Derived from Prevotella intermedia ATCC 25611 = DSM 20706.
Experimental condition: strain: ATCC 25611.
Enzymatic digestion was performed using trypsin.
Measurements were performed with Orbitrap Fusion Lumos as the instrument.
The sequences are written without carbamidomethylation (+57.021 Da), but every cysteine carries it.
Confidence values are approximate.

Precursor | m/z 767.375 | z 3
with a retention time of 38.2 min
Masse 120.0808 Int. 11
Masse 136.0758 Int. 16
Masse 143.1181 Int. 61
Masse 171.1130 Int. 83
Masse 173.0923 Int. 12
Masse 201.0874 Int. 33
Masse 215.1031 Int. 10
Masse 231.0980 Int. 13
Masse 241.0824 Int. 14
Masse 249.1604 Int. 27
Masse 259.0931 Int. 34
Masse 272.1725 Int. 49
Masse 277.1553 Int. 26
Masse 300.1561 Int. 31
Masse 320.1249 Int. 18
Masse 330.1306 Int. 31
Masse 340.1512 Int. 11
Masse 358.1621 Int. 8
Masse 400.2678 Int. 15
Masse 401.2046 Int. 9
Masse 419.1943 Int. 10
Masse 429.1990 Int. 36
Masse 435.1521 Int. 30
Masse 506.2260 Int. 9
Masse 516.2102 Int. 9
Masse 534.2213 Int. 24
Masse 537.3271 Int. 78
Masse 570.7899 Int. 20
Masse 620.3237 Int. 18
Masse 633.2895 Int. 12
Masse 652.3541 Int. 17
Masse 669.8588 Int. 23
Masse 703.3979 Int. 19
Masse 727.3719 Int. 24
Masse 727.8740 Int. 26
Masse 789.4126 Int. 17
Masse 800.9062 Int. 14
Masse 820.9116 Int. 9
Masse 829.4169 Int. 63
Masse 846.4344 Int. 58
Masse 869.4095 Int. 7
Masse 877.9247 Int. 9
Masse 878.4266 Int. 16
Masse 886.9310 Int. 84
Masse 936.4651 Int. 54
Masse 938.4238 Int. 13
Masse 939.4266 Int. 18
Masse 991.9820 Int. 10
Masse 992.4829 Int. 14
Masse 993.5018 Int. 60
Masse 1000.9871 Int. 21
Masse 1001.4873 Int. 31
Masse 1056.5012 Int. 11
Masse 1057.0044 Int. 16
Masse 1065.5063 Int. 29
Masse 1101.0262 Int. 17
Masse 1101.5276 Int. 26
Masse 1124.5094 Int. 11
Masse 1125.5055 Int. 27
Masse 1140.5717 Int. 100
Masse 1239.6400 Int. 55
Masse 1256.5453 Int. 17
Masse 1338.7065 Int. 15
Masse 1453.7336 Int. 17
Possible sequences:
#1 VAEEVDGFDVVFFGHDHKPR: 0.99
Modified residues: none; Share of listed intensity explained: 86%; Neutral mass: 2299.103 Da; Stretches of unproven order: P19-R20
Fragment matches: 120.0808 is Imm-F | 143.1181 is a(2) | 171.1130 is b(2) | 173.0923 is internal-AE-CO | 201.0874 is internal-AE | 215.1031 is internal-VD | 231.0980 is internal-EE-CO | 241.0824 is internal-EE-H2O | 259.0931 is internal-EE | 272.1725 is y(2) | 300.1561 is b(3) | 320.1249 is internal-DGF | 330.1306 is internal-AEE | 340.1512 is internal-EEV-H2O | 358.1621 is internal-EEV | 400.2678 is y(3) | 401.2046 is a(4) | 419.1943 is internal-VDGF | 429.1990 is b(4) | 435.1521 is internal-DGFD | 537.3271 is y(4) | 570.7899 is y(9)^2+ | 620.3237 is y(10)^2+ | 652.3541 is y(5) | 669.8588 is y(11)^2+ | 727.3719 is y(12)^2+ | 727.8740 is y(12)^2+ 13C | 789.4126 is y(6) | 800.9062 is y(13)^2+ | 820.9116 is y(14)-NH3^2+ | 829.4169 is y(14)^2+ | 846.4344 is y(7) | 877.9247 is y(15)-H2O^2+ | 878.4266 is y(15)-H2O^2+ 13C | 886.9310 is y(15)^2+ | 936.4651 is y(16)^2+ | 991.9820 is y(17)-H2O^2+ | 992.4829 is y(17)-H2O^2+ 13C | 993.5018 is y(8) | 1000.9871 is y(17)^2+ | 1001.4873 is y(17)^2+ 13C | 1056.5012 is y(18)-H2O^2+ | 1057.0044 is y(18)-H2O^2+ 13C | 1065.5063 is y(18)^2+ | 1101.0262 is y(19)^2+ | 1101.5276 is y(19)^2+ 13C | 1140.5717 is y(9) | 1239.6400 is y(10) | 1338.7065 is y(11) | 1453.7336 is y(12)